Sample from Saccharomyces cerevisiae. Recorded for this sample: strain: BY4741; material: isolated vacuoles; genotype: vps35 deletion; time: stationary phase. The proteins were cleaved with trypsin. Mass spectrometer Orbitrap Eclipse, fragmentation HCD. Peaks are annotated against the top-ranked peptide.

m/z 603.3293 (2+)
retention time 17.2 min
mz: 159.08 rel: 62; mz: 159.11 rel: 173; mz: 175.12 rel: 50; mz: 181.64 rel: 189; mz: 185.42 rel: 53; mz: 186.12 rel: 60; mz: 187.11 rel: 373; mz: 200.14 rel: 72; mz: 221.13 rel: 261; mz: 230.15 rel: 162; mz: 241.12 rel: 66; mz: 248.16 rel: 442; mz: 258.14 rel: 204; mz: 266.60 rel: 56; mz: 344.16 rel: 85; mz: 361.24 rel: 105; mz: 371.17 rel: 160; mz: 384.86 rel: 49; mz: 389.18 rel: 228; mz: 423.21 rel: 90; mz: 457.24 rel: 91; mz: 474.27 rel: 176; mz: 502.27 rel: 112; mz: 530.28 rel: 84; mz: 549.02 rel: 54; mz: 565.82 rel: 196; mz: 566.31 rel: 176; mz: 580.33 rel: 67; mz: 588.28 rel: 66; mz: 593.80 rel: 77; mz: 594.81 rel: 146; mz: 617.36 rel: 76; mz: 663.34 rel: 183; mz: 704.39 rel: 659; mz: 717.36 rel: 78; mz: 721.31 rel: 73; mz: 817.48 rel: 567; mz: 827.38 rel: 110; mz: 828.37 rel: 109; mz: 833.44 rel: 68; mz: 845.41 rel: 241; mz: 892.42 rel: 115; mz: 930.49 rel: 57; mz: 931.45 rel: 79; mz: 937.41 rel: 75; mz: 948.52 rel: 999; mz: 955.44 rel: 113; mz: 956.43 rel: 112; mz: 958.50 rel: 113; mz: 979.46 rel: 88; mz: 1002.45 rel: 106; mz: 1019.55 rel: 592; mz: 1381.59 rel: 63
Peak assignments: y2 at 248.16 | y3 at 361.24 | y5 at 617.36 | y6 at 704.39 | y7 at 817.48 | y8 at 948.52 | y9 at 1019.55 | b2 at 258.14 | b3 at 389.18 | b4 at 502.27 | b6 at 717.36 | b7 at 845.41 | b7^2+ at 423.21 | b8 at 958.50 | b9^2+ at 530.28 | b2-NH3 at 241.12 | b3-H2O at 371.17 | a1 at 159.11 | a2 at 230.15 | a4 at 474.27 | precursor-NH3^2+ at 594.81 | internal SQQ at 344.16 | internal LSQQ at 457.24
Possible sequences:
* K(cm)AMLSQQITK, fair
Neutral mass: 1204.644 Da